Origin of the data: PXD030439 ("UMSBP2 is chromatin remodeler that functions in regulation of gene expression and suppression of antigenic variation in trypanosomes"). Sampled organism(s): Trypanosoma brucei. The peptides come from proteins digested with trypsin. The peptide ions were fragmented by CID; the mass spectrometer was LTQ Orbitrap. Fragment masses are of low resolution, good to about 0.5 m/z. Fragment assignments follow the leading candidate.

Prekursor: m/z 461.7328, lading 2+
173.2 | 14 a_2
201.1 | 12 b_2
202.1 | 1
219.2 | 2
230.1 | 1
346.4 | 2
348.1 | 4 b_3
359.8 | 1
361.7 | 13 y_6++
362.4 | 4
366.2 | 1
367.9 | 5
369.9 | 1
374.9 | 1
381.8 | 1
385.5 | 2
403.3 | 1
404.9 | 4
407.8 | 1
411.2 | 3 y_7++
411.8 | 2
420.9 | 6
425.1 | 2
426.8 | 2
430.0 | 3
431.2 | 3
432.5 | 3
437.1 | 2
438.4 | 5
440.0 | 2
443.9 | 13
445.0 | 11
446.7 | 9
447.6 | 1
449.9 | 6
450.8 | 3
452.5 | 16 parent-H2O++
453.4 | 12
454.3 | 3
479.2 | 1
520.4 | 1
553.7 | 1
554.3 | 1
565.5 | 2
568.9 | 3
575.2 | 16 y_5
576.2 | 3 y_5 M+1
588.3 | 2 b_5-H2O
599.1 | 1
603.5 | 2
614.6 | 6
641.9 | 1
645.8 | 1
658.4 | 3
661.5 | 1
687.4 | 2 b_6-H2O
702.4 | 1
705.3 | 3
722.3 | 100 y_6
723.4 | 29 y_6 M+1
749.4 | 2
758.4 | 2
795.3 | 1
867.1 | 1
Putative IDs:
* TVM(+15.99)EEVAK (prob. 99%)
Molecular formula: C38H67N9O15S | Bond coverage: 3 of 7 | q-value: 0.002 | Protein match: Alanine aminotransferase, putative (TB927.1.3950, Q4GYI2) | Residues: 320-327 | Taxon: Trypanosoma brucei | Observed mass: 921.451 Da | Order not fixed by the main ion series: E4-K8